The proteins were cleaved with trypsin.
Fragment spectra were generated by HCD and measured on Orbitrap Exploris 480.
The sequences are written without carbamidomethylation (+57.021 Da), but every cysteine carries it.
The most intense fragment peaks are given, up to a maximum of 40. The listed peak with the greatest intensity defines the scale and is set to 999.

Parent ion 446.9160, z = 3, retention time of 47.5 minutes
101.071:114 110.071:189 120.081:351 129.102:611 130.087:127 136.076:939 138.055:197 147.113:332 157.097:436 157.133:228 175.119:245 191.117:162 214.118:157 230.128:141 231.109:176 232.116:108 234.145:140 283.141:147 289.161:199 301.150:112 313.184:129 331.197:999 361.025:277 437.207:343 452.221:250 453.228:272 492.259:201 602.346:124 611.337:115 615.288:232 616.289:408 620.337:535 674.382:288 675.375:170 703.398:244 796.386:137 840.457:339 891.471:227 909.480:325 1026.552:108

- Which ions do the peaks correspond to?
  y3 at 331.197, a2 at 129.102, y13++ at 620.337, b2 at 157.097, y8 at 840.457, y1 at 147.113, y7 at 703.398, H immonium at 110.071, b3 at 214.118, y2 at 234.145, b4 at 313.184, y1-NH3 at 130.087, y6 at 602.346, y13-H2O++ at 611.337, int. GGVS at 301.150, y10 at 1026.552

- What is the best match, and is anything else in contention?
    VGGVSVHTGTIPSK: 99%

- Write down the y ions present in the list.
  y1, y2, y3, y6, y7, y8, y10 and y13.

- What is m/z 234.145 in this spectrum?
  m/z 234.145 is labelled y2, which refers to the last 2 residues (SK), charge 1+.

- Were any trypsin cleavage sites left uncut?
  Zero.

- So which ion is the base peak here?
  The m/z 331.197 peak is y3, meaning the last 3 residues (PSK), charge 1+.